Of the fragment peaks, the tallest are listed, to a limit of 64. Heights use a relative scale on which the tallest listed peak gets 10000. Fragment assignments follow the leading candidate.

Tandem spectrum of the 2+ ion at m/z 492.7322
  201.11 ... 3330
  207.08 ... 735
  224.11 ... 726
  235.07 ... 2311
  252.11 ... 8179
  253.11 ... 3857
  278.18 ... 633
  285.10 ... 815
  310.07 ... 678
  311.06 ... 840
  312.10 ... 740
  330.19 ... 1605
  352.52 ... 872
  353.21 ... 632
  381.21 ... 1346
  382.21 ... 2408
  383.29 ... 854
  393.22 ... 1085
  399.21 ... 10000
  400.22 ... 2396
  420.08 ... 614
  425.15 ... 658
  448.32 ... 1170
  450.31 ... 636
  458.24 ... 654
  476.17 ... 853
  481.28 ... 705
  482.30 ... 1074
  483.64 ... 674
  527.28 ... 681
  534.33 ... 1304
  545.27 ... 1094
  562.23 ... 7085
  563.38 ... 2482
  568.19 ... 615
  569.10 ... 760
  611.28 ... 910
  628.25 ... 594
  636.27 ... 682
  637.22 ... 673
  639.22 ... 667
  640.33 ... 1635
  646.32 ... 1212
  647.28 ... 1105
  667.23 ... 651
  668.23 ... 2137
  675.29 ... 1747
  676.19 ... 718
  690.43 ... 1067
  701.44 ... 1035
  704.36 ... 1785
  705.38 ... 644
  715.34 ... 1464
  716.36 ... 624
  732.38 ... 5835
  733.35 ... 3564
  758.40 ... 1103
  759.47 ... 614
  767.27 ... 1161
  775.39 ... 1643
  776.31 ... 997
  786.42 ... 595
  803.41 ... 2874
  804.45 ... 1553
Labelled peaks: y3 +GAY 310.07, y6 +FYL 733.35, b2 +NH 252.11, b3 +F 399.21, b4 +Y 562.23, b5 +L 675.29, b6 +G 732.38, b7 +A 803.41, b3-H2O 381.21, b3-NH3 382.21, b4-NH3 545.27, b7-NH3 786.42, a2 224.11, a6 704.36, a7 775.39, b2-NH3 or y2-H2O 235.07, b6-NH3 or y6-H2O 715.34, b3-NH3+i 383.29, b3+i 400.22, b4+i 563.38, b5+i 676.19, b7+i 804.45
First choice: NHFYLGAY
Confidence: very strong, 99%
Other possibilities: n/a
Molecular formula: C48H61N11O12 | Theoretical neutral mass: 983.4501 Da | Bonds covered: 6 of 7 | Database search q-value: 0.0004 | Protein's organism: Arabidopsis thaliana | Measured neutral mass: 983.450 Da

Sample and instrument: In terms of species, the sample is from Arabidopsis thaliana. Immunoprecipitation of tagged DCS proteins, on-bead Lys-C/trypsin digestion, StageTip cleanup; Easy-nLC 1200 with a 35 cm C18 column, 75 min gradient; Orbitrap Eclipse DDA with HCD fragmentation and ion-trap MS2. Experimental condition: genotype: DCS6 overexpression (YFP tag); treatment: immunoprecipitation bait DCS6 (YFP tag). The proteins underwent trypsin digestion. Fragmented by HCD. Fragments were measured at unit resolution, so match them within 0.5 m/z.